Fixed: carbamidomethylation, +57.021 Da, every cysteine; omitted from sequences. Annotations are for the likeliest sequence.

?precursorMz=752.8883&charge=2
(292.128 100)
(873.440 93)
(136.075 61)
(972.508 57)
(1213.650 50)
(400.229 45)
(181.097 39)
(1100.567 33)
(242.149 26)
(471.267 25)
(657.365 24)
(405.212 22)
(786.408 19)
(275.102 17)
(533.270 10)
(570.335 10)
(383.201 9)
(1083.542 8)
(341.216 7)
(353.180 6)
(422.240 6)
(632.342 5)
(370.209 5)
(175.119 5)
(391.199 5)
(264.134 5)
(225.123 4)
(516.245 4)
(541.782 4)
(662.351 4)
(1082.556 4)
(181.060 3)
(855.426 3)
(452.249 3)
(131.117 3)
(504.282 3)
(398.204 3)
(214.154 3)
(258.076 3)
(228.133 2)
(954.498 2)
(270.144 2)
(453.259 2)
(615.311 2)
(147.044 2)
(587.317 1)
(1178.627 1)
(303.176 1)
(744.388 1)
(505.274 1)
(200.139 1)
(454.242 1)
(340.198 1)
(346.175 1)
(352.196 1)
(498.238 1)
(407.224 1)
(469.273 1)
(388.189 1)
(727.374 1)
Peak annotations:
mz,ion
136.075,immonium Y
175.119,y_1
200.139,int. QV-CO
214.154,int. QL-CO
228.133,int. QV
242.149,int. QL
264.134,a_2
275.102,b_2-NH3
292.128,b_2
303.176,y_3
341.216,int. LQV
370.209,int. QLQ
383.201,y_4-NH3
388.189,b_3-NH3
400.229,y_4
405.212,b_3
454.242,y_5-NH3
469.273,int. QLQV
471.267,y_5
505.274,a_4
516.245,b_4-NH3
533.270,b_4
541.782,y_11-H2O++
570.335,y_6
615.311,b_5-NH3
632.342,b_5
657.365,y_7
662.351,y_13-H2O++
786.408,y_8
855.426,y_9-H2O
873.440,y_9
954.498,y_10-H2O
972.508,y_10
1082.556,y_11-H2O
1083.542,y_11-NH3
1100.567,y_11
1213.650,y_12
Hits:
- YQLQVSESVAPGAR (confident)
Calculated monoisotopic mass: 1503.7682 Da
Precursor mass error: -4.1 ppm
Matched intensity: 88%
Backbone bonds with an ion: 11 of 13
Neutral mass: 1503.762 Da

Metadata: Sample: Homo sapiens. Fragmented using HCD.